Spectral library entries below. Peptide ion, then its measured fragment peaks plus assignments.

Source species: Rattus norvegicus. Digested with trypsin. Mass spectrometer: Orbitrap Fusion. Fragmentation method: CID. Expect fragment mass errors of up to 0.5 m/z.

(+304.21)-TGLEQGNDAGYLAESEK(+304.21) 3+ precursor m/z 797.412
451.32	42	y1+
454.39	23	?
580.37	21	y2+
624.41	18	b10++
646.00	19	?
662.37	18	?
667.43	45	y3+
668.40	25	y3+ isotope
682.36	29	?
692.40	30	?
693.44	54	?
694.54	21	?
697.45	25	?
705.38	30	b4+
705.89	71	b11++
706.40	38	?
732.26	18	?
745.92	24	?
753.49	24	b12-H2O++
755.26	28	?
758.04	18	?
762.46	44	b12++
762.91	39	?
764.36	19	?
765.77	27	?
766.69	29	?
767.78	21	?
770.05	18	?
772.74	23	?
775.53	26	?
776.40	24	?
776.86	32	?
777.48	35	?
778.04	22	?
778.53	56	?
779.41	100	y12++
779.89	28	?
780.41	48	?
781.00	25	?
781.56	24	?
782.59	34	?
784.86	37	?
785.64	31	?
786.08	46	?
786.77	18	?
787.41	27	?
787.88	55	?
788.43	47	?
788.96	49	?
862.49	29	b14++ or a6+
863.02	23	?
867.53	52	y5+
907.60	20	?
961.52	19	b16-H2O++
962.01	23	?
980.65	22	y6+
1043.60	44	?
1044.11	25	?
1044.60	24	?
1084.54	28	?
1085.06	17	?
1086.55	23	?
1087.06	22	?
1410.79	21	b11+
How sure: near certain, 99%

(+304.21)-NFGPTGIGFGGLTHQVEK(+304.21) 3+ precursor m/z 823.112
419.28	26	b1+
451.34	30	y1+
566.37	24	b2+
580.42	39	y2+
679.47	47	y3+
738.96	33	y11++
739.46	22	?
763.57	26	?
769.00	23	?
776.61	18	?
785.31	21	?
785.84	35	?
788.62	20	?
789.32	26	?
790.61	24	?
790.99	18	?
791.42	25	?
802.23	21	?
804.39	33	b5-NH3+
805.56	18	b5-NH3+ isotope
807.49	60	y4+
808.02	17	?
808.53	17	?
808.98	30	?
810.68	30	?
811.53	22	?
812.56	21	?
813.36	20	?
880.99	17	?
895.01	51	b15++
895.52	45	?
895.99	17	?
909.97	25	?
922.95	16	y15++
923.52	17	?
931.42	23	?
944.55	61	y5+
945.08	35	?
945.60	36	?
951.51	35	y16++
952.05	36	?
952.59	22	?
954.50	18	?
991.56	36	b7+
1009.03	32	b17++
1009.58	24	?
1010.05	23	?
1025.11	30	y17++
1045.67	17	y6+
1048.53	17	b8+
1073.62	25	?
1082.11	100	?
1082.58	88	?
1083.05	59	?
1125.13	53	?
1125.63	35	?
1126.10	21	?
1155.13	21	?
1163.14	22	?
1163.65	20	?
1164.17	30	?
1164.61	18	?
1422.83	19	b12+
1523.82	17	b13+
How sure: near certain, 99%